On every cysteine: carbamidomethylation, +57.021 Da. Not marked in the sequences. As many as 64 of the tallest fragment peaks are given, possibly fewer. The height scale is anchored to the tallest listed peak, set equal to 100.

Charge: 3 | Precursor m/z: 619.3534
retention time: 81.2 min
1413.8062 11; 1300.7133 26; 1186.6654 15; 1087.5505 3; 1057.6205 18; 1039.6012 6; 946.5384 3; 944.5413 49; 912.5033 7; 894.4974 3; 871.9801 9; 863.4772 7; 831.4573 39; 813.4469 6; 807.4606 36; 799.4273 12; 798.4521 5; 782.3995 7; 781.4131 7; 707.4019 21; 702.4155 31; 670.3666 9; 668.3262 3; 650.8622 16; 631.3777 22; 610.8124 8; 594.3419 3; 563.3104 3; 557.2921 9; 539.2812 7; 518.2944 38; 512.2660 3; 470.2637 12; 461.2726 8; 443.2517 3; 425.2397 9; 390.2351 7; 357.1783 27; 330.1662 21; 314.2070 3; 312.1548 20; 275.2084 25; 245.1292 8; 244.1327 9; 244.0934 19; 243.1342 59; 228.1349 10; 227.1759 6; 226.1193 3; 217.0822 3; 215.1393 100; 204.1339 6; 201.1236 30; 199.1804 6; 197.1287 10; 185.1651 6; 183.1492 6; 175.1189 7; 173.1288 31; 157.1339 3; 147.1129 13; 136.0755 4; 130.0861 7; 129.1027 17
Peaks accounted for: y(1)-H2O = 129.1027; y(1)-NH3 = 130.0861; y(1) = 147.1129; int SI-CO = 173.1288; int II-CO = 199.1804; int SI = 201.1236; a(2) = 215.1393; int ES = 217.0822; int II = 227.1759; int IN = 228.1349; b(2) = 243.1342; int NE = 244.0934; int DK = 244.1327; y(2) = 275.2084; b(3)-H2O = 312.1548; int SII = 314.2070; b(3) = 330.1662; int INE = 357.1783; y(3) = 390.2351; b(4)-H2O = 425.2397; b(4) = 443.2517; y(4) = 461.2726; int IINE = 470.2637; y(5) = 518.2944; y(6) = 631.3777; y(12)++ = 650.8622; y(7) = 702.4155; y(13)++ = 707.4019; b(7)-H2O = 781.4131; b(7)-NH3 = 782.3995; y(15)-H2O++ = 798.4521; b(7) = 799.4273; y(15)++ = 807.4606; y(8)-H2O = 813.4469; y(8) = 831.4573; y(16)++ = 871.9801; b(8)-H2O = 894.4974; b(8) = 912.5033; y(9) = 944.5413; y(10) = 1057.6205; y(11) = 1186.6654; y(12) = 1300.7133; y(13) = 1413.8062
Suggested sequence: LESIINELLEAIGADKK - 99%
Mods: none; Formula: C82H142N20O28; Calculated monoisotopic mass: 1855.0302 Da; Error: +4.4 ppm; Backbone bonds with an ion: 16 of 16; Protein: Photorhabdus luminescens subsp. laumondii TTO1 complete genome segment 1/17 (plu0154, Q7N9Z7); Residues: 100-116; Taxon: Photorhabdus laumondii; Precursor neutral mass: 1855.038 Da; Order not fixed by the main ion series: none

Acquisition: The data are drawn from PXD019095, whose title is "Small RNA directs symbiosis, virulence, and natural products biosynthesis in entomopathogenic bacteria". Sample species: Photorhabdus laumondii. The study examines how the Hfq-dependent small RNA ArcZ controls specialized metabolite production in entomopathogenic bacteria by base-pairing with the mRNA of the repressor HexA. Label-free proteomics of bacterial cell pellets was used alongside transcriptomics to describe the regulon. The sample was digested using trypsin. Acquisition instrument: Q Exactive.